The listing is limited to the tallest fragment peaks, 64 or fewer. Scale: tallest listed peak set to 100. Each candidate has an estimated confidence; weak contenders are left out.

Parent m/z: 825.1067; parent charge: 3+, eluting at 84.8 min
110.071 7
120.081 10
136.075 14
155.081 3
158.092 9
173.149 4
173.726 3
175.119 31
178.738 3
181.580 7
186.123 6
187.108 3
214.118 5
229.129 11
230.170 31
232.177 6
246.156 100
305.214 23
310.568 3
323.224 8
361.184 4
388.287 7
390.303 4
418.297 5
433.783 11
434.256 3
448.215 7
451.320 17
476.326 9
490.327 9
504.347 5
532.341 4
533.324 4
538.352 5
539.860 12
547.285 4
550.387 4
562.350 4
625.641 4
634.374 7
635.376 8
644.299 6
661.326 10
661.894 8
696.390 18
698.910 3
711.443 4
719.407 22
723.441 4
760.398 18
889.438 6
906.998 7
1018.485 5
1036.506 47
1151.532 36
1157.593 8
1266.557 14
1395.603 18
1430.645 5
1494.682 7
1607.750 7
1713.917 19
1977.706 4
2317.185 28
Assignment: [TMTpro]-K[TMTpro]ELVEDDFEVNVSDAR (confidence 99%)
Mods: a TMTpro tag on the N-terminus and a TMTpro tag on K1; Molecular formula: C95[13C]14H175N23[15N]4O37; Intensity explained: 64%; Organism: Mus musculus; Observed mass: 2472.298 Da; Residues the ladder does not order: K1-E2
Annotated peaks:
  246.156 y2
  1036.506 y9
  1151.532 y10
  175.119 y1
  305.214 tag ion
  719.407 b7^2
  1713.917 b9
  1395.603 y12
  760.398 y7
  1266.557 y11
  539.860 b4^2
  433.783 b2^2
  229.129 y2-17
  120.081 imm(F)
  661.326 y6
  490.327 b3^2
  158.092 y1-17
  661.894 b6^2
  1494.682 y13
  906.998 b10^2
  1607.750 y14
  448.215 y4
  186.123 int VN-28
  889.438 y8
  644.299 y6-17
  214.118 int VN
  361.184 y3
  547.285 y5
  187.108 int VS

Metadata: Sampled organism(s): Mus musculus. The sample: material: chondrocytes; extract: total protein (unenriched); fraction: 06. Proteolysis: trypsin. The experiment used Orbitrap Fusion Lumos as its mass spectrometer.